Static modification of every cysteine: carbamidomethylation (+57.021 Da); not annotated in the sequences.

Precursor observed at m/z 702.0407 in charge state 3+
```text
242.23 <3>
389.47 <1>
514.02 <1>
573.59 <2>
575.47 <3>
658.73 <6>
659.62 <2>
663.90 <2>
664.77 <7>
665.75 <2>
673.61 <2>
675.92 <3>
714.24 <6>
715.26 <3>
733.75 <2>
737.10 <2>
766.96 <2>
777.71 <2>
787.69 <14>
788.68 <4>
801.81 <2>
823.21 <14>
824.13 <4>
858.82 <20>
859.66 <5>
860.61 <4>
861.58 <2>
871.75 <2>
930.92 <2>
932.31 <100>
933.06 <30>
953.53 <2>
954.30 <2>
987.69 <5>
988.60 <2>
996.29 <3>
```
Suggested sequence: IQFAAFVPRDVPETIGSEK (0.99)
Theoretical neutral mass: 2103.1001 Da
Precursor error: +0.1 ppm
Matched intensity: 61%
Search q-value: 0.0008
Protein: WD repeat domain 75 (WDR75, A0A8V0YHC2)
Precursor neutral mass: 2103.100 Da
Explained peaks:
- 714.24: y13^2
- 787.69: y14^2
- 823.21: y15^2
- 858.82: y16^2
- 932.31: y17^2
- 996.29: y18^2
- 242.23: b2
- 871.75: b16^2

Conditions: In terms of species, the sample is from Gallus gallus. The study uses SILAC-based quantitative proteomics to characterise the protein composition of the mitotic chromosome scaffold in chicken cells. Heavy-labelled (Arg10/Lys8) and light samples are mixed and measured together, so each run holds several conditions. The protease here was trypsin. Spectrometer: LTQ Orbitrap Velos. Expect fragment mass errors of up to 0.5 m/z.